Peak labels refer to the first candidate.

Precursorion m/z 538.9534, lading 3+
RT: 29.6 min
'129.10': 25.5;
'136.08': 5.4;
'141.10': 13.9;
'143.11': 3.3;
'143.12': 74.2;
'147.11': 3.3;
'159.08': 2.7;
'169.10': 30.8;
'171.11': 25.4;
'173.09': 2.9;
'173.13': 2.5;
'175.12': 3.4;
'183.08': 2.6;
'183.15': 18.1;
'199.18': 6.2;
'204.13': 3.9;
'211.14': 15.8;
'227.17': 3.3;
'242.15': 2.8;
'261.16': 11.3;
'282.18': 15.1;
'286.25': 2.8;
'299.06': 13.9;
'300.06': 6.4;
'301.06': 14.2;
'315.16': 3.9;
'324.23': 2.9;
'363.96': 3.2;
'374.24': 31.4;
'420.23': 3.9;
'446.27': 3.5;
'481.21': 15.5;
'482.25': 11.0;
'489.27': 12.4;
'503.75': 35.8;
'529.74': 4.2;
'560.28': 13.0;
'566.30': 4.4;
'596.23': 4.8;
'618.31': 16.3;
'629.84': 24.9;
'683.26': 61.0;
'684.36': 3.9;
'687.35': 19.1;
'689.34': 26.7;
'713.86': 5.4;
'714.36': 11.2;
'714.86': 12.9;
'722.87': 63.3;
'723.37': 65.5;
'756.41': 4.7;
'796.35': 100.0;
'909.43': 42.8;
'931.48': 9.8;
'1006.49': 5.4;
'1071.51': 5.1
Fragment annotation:
147.11 → y1+ +K
204.13 → y2+ +G
261.16 → y3+ +G
374.24 → y4+ +L
489.27 → y5+ +D
618.31 → y6+ +E
689.34 → y7+ +A
931.48 → y9+ +NK
629.84 → y12++ +KAQ
687.35 → y13++ +D
722.87 → y14++ +A
482.25 → y14+++
171.11 → b2+ +GI
242.15 → b3+ +A
684.36 → b7+
129.10 → y1-H2O+
713.86 → y14-H2O++
714.36 → y14-NH3++
143.12 → a2+
315.16 → int ADK
714.86 → y14-NH3++ isotope
723.37 → y14++ isotope
First choice: GIADKAQNKAEDLGGK (secure, 99%)
Modified residues: none | Molecular formula: C67H115N21O25 | Calculated mass: 1613.8373 Da | Backbone bonds with an ion: 11 of 15 | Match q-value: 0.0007

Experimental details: The proteins were cleaved with trypsin. Instrument: Q Exactive; fragmentation: HCD.